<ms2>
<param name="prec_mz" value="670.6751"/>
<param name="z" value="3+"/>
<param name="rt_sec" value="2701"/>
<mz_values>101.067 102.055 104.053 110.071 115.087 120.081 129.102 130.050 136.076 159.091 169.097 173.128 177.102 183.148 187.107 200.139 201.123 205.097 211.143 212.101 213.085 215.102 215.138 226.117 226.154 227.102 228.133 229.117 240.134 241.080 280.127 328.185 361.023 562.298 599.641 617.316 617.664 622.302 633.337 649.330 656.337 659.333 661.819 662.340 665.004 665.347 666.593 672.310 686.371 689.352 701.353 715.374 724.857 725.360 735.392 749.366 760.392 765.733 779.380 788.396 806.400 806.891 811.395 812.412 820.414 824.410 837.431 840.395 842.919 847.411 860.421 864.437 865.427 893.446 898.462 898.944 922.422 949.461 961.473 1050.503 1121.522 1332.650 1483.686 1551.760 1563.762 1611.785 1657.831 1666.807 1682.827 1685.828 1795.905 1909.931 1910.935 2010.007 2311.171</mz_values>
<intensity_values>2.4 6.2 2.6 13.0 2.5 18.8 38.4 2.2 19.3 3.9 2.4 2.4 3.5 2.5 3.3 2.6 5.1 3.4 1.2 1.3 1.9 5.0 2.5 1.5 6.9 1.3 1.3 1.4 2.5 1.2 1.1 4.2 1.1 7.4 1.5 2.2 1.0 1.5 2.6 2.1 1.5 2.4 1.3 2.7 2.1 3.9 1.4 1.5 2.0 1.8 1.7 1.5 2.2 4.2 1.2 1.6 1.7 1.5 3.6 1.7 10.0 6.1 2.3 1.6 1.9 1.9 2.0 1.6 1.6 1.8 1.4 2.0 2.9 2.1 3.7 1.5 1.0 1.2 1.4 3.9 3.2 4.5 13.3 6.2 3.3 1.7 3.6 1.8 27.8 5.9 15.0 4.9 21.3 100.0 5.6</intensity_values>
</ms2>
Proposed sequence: VDIAKEC(cam)ERYLAPKGFGG [99%]
PTMs: carbamidomethylation on C7; Elemental formula: C89H140N24O27S; Theoretical neutral mass: 2009.0040 Da; Precursor error: -0.3 ppm; Backbone bonds with an ion: 9 of 17; Precursor neutral mass: 2009.003 Da
Peak assignments: y(3) 280.13; y(6) 562.30; y(7) 633.34; y(13) 1483.69; y(14) 1611.79; y(14)^2 806.40; y(15) 1682.83; y(16) 1795.91; y(16)^2 898.46; y(17) 1910.94; b(2) 215.10; b(3) 328.19; b(11)^2 689.35; b(12)^2 724.86; b(14)^2 837.43; a(2) 187.11; precursor-17^3 665.00; precursor 2010.01; imm. E 102.06; imm. F 120.08; imm. Y 136.08

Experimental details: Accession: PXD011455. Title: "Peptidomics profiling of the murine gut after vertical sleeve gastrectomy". The sample was sourced from Mus musculus. The sample: extract: 80% acetonitrile supernatant, HLB solid phase extraction, reduced and alkylated peptides. Undigested sample; no protease applied. Acquired on Q Exactive.